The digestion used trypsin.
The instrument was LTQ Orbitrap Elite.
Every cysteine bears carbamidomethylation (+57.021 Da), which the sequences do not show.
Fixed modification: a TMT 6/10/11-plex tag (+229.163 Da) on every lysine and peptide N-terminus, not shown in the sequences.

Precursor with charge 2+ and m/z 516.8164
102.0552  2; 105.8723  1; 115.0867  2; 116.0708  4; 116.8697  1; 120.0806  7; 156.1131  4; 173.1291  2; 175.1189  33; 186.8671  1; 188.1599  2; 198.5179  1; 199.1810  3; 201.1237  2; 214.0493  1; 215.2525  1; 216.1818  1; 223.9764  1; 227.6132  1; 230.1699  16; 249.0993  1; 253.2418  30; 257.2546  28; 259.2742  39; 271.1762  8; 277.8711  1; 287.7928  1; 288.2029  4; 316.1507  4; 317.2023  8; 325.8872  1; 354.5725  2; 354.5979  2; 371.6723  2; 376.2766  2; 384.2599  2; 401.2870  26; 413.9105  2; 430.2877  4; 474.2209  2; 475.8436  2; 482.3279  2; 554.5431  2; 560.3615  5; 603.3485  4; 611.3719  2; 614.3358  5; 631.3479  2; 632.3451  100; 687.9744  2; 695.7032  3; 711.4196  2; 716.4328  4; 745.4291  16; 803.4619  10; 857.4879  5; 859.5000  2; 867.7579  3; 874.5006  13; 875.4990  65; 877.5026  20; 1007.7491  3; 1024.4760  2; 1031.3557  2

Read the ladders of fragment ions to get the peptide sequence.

Precursor m/z 516.8164, charge 2+, neutral mass 1031.618 Da.

For the y series, read from the C-terminus and start from water plus a proton (19.018):
y1 175.1189: +156.1011 = R
y2 288.2029: +113.0840 = L/I
y3 401.2870: +113.0841 = L/I
y5 603.3485: +202.0615 = perhaps A + M, or D + S (order unknown)
y6 716.4328: +113.0843 = L/I
From the last y ion up to MH+: 316.19 = S with the terminal +229.16

b ions: N-terminus first, starting mass one proton (1.007):
b1 317.2023: +316.1950 = S with the terminal +229.16
b2 430.2877: +113.0854 = L/I
b4 632.3451: +202.0574 = perhaps D + S (order unknown)
b5 745.4291: +113.0840 = L/I
From the last b ion up to MH+ less water: 269.19 = perhaps L/I + R (order unknown)

Reading, N- to C-terminus: SL[gap 202.0574]LLR (unresolved stretches are given as masses). Any L could be I.

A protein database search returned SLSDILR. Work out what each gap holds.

202.0574 = SD (calculated 202.059)
Whole peptide: calculated 1031.618 Da, measured 1031.618.

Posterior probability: 85%
Explained peaks: b4 632.3451; y1 175.1189; y3 401.2870; cleaved tag 230.1699; b5 745.4291; b1 317.2023; y2-NH3 271.1762; b4-H2O 614.3358; internal LSD 316.1507; y5 603.3485; y2 288.2029; y6 716.4328; b2 430.2877; y3-NH3 384.2599